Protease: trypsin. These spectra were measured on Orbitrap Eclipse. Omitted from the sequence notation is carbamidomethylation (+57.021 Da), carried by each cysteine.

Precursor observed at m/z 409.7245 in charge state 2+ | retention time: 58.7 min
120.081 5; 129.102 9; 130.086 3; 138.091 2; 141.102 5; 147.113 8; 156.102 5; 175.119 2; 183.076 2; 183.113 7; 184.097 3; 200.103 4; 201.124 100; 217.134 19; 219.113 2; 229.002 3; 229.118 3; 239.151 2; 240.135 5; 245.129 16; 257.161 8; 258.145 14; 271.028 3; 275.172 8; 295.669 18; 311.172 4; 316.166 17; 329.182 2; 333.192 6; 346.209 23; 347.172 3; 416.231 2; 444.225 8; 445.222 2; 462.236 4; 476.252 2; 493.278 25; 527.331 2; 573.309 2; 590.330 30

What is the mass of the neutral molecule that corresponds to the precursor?
817.434 Da, where the mass equals 2 times (m/z − 1.00728).

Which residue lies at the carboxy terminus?
It is lysine (K).

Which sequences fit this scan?
DLPFAQK (prob. 99%)

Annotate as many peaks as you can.
120.08 -> immonium F | 129.10 -> y1-H2O | 130.09 -> y1-NH3 | 147.11 -> y1 | 200.10 -> int AQ | 201.12 -> a2 | 217.13 -> int PF-CO | 219.11 -> int FA | 229.12 -> b2 | 245.13 -> int PF | 257.16 -> y2-H2O | 258.15 -> y2-NH3 | 275.17 -> y2 | 295.67 -> y5^2 | 316.17 -> int PFA | 329.18 -> y3-NH3 | 346.21 -> y3 | 347.17 -> int FAQ | 444.23 -> int PFAQ | 476.25 -> y4-NH3 | 493.28 -> y4 | 573.31 -> y5-NH3 | 590.33 -> y5

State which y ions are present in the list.
y1, y2, y3, y4 and y5.

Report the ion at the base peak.
The ion a2 accounts for m/z 201.124: the first 2 residues (DL), charge 1+, minus CO.

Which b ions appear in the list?
b2.

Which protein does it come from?
Thiol peroxidase (tpx, P9WG35), residues 84 to 90.